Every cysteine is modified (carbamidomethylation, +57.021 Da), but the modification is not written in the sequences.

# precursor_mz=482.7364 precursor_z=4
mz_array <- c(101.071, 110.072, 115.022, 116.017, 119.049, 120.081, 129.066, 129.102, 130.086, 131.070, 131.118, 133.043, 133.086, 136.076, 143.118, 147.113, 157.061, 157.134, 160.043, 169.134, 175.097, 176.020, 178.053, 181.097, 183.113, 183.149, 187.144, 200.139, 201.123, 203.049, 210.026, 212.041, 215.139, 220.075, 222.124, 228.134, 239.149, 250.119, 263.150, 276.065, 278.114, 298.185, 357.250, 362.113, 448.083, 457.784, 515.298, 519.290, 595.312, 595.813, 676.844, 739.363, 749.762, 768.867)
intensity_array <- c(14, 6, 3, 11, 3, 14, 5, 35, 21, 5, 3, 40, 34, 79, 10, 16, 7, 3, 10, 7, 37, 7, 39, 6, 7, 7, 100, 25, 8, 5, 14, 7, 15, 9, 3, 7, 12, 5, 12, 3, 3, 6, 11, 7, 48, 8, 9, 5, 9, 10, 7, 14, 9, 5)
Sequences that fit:
- TLCSNYCDLCRKPLK [0.99]
Calculated mass: 1926.9114 Da | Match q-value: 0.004 | Measured neutral mass: 1926.916 Da | Residues the ladder does not order: T1-L2, C3-N5, L9-K12, P13-L14
Labelled peaks: 187.144: a2, 136.076: imm(Y), 133.043: imm(C(cam)), 129.102: y1-18, 130.086: y1-17, 147.113: y1, 215.139: b2, 357.250: y3, 595.813: y9^2 13C, 595.312: y9^2, 515.298: y8^2, 457.784: y7^2, 362.113: int. CSN, 676.844: y10^2, 768.867: y12-17^2

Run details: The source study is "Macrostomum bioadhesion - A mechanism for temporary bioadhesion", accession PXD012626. The sample was obtained from Macrostomum lignano. Recorded for this sample: strain: DV1; material: adhesive footprints. Cleavage enzyme: trypsin. Instrument: Q Exactive (fragmentation by HCD).